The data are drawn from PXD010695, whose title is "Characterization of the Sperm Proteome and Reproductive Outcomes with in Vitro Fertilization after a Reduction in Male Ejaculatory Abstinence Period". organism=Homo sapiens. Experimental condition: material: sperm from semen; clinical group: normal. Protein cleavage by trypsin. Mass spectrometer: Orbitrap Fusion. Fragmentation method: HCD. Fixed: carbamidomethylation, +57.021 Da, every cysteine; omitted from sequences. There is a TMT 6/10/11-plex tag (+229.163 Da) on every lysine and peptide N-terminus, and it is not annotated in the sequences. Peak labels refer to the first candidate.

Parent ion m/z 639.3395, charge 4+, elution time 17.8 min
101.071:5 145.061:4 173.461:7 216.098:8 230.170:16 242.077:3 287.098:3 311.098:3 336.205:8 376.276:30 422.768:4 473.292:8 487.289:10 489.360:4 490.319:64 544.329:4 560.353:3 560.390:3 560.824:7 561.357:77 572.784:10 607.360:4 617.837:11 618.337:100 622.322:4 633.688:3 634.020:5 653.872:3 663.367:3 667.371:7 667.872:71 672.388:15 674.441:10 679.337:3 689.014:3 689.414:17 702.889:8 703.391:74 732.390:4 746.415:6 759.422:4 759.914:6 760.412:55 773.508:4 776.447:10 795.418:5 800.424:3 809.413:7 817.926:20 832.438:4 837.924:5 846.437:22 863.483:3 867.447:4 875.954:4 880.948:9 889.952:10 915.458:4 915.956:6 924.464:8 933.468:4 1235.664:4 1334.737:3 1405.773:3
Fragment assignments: immonium Q (101.071), internal GS (145.061), internal SQ (216.098), whole tag (230.170), internal NN[+0.9840]G (287.098), y1 (376.276), b3++ (422.768), y2-NH3 (473.292), b4++ (487.289), y2 (490.319), y3-NH3 (544.329), b5++ (560.824), y3 (561.357), b6++ (618.337), b7++ (667.872), y4-NH3 (672.388), y4 (689.414), b8++ (703.391), y5-NH3 (759.422), b9++ (760.412), y5 (776.447), b10-NH3++ (809.413), b10++ (817.926), b11-NH3++ (837.924), b11++ (846.437), y6 (863.483), b12-H2O++ (880.948), b12++ (889.952), b13-H2O++ (924.464), b13++ (933.468), b6 (1235.664), b7 (1334.737), b8 (1405.773)
Likeliest peptide: KQEEFDVANN[+0.9840]GSSQANK, probability 98%
PTMs: deamidation on N10 | Formula: C100[13C]12H179N26[15N]3O38 | Theoretical neutral mass: 2553.3279 Da | Precursor error: +0.4 ppm | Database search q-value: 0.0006 | Organism: Homo sapiens | Measured neutral mass: 2553.329 Da